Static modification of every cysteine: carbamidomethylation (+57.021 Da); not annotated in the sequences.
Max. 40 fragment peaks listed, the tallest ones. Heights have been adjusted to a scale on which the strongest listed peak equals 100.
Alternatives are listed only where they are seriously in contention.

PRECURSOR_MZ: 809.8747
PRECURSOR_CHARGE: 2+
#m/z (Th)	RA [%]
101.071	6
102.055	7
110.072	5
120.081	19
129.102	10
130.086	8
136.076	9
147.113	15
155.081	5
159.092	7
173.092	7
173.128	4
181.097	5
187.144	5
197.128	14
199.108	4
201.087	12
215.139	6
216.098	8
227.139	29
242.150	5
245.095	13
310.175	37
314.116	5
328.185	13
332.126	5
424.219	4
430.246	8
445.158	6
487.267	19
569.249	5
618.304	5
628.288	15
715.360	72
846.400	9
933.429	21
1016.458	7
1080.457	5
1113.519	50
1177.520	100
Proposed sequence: [Acetyl]-ALTNPM[Oxidation]SMPMGPWK
Reliability: high, 99%
Modified residues: acetylation on the N-terminus and oxidation on M6 | Error: -0.3 ppm | Share of listed intensity explained: 81% | Bond coverage: 11 of 13 | Protein's organism: Danio rerio | Order taken from the database: A1-L2, P12-W13
Peaks accounted for:
- y(1), 147.113
- y(3), 430.246
- y(4), 487.267
- y(5), 618.304
- y(6), 715.360
- y(7), 846.400
- y(8), 933.429
- y(9), 1080.457
- y(10), 1177.520
- b(2), 227.139
- b(3), 328.185
- y(1)-H2O, 129.102
- y(1)-NH3, 130.086
- y(10)-CH4SO, 1113.519
- b(3)-H2O, 310.175
- b(4)-H2O, 424.219
- internal-GP, 155.081
- internal-LT-CO, 187.144
- internal-LT-H2O, 197.128
- internal-LT, 215.139
- internal-TN, 216.098
- internal-PM[Oxidation], 245.095
- internal-PM[Oxidation]S-H2O, 314.116
- internal-PM[Oxidation]S, 332.126
- imm. W, 159.092

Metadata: Species: Danio rerio. Recorded for this sample: material: larval heads. Digestion protease: trypsin. The experiment used Q Exactive as its mass spectrometer. Processing: isotope clusters collapsed and converted to charge 1; other peaks left as measured.